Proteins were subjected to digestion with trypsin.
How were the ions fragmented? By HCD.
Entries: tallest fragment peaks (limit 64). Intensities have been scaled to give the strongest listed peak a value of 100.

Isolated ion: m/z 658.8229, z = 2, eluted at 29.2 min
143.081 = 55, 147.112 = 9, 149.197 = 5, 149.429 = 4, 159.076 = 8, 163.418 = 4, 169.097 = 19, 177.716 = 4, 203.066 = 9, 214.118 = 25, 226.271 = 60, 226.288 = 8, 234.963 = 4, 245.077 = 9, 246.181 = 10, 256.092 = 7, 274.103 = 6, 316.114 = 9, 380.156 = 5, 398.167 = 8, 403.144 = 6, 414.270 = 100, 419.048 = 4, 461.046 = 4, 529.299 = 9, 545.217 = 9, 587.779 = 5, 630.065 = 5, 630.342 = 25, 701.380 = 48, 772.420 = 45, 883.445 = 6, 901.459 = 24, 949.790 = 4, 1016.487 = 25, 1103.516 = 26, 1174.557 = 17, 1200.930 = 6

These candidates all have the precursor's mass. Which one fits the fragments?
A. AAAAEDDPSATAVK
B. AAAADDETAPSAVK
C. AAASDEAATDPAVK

Result: C, AAASDEAATDPAVK. For the b and y ions, the match counts are 7 for A, 7 for B and 15 for C.

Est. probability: 99%
Explained peaks:
147.112	y1
246.181	y2
414.270	y4
529.299	y5
630.342	y6
701.380	y7
772.420	y8
901.459	y9
1016.487	y10
1103.516	y11
1174.557	y12
587.779	y12 2+
143.081	b2
214.118	b3
545.217	b6
883.445	y9-H2O
398.167	b5-H2O
159.076	internal AS
169.097	internal PA
203.066	internal SD
245.077	internal DE
256.092	internal ASD-H2O
274.103	internal ASD
316.114	internal DEA
403.144	internal ASDE